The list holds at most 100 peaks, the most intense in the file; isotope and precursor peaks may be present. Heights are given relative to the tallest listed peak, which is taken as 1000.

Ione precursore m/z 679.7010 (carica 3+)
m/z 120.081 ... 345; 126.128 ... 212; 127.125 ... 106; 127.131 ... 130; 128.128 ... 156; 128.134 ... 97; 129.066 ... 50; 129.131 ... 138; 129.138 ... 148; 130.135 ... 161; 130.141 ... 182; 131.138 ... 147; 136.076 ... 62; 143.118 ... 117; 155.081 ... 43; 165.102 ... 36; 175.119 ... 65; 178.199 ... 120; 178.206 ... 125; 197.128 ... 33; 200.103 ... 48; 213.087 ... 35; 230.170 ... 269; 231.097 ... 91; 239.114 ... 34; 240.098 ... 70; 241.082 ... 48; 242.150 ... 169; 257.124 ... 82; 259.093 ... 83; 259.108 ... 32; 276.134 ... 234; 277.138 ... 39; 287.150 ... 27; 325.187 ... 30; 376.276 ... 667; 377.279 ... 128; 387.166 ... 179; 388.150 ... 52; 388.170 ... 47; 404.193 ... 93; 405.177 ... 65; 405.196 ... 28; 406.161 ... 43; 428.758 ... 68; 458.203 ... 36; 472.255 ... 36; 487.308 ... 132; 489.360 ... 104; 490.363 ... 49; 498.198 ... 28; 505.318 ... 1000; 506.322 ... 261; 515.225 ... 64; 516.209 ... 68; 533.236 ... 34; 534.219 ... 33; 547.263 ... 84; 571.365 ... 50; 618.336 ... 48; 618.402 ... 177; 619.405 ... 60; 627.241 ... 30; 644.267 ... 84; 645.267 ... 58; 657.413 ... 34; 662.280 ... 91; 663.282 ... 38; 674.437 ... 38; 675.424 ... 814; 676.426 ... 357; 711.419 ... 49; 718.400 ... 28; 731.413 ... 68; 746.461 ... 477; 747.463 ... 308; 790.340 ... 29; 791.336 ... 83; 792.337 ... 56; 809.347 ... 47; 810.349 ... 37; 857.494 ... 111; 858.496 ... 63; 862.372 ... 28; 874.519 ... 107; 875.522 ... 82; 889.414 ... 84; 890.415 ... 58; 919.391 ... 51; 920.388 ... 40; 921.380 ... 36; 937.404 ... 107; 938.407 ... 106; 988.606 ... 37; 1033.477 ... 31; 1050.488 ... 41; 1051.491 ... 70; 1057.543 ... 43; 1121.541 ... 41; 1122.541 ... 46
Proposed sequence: EEFQQFAGLLQAGIEK[TMT6plex] (0.99)
Modifications: a TMT 6/10/11-plex tag on K16
Formula: C90[13C]4H146N21[15N]O28
Matched intensity: 82%
Bonds covered: 13 of 15
Precursor neutral mass: 2036.081 Da
Matched peaks:
120.08	immonium F
126.13	reporter ion
127.13	reporter ion
127.13	reporter ion
128.13	reporter ion
128.13	reporter ion
129.07	internal AG
129.13	reporter ion
129.14	reporter ion
130.14	reporter ion
130.14	reporter ion
131.14	reporter ion
200.10	internal QA
230.17	whole tag
231.10	a2
241.08	b2-18
242.15	internal LQ
257.12	internal QQ
259.09	b2
276.13	internal FQ
277.14	internal FQ+i
376.28	y1
377.28	y1+i
387.17	internal EFQ-18
388.15	b3-18
388.17	internal EFQ-18+i
404.19	internal FQQ
405.18	internal EFQ
405.20	internal FQQ+i
406.16	b3
428.76	y6-18^2
487.31	y2-18
505.32	y2
506.32	y2+i
516.21	b4-18
533.24	internal EFQQ
534.22	b4
618.40	y3
619.41	y3+i
644.27	b5-18
645.27	b5-18+i
657.41	y4-18
662.28	b5
663.28	b5+i
675.42	y4
676.43	y4+i
746.46	y5
747.46	y5+i
791.34	b6-18
792.34	b6-18+i
809.35	b6
810.35	b6+i
857.49	y6-17
858.50	y6-17+i
862.37	b7-18
874.52	y6
875.52	y6+i
919.39	b8-18
920.39	b8-18+i
937.40	b8
938.41	b8+i
1050.49	b9

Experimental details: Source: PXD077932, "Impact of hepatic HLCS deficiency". The sample material stems from Mus musculus. Experimental condition: run type: fraction series; material: liver; genotype: Hlcs floxed; time: 24 h fasted; tmt mix: eGFP-injected control and iCre-injected Hlcs liver knockout; fraction: 2. The protease used was trypsin. The instrument was Orbitrap Fusion Lumos, and the fragmentation method was HCD.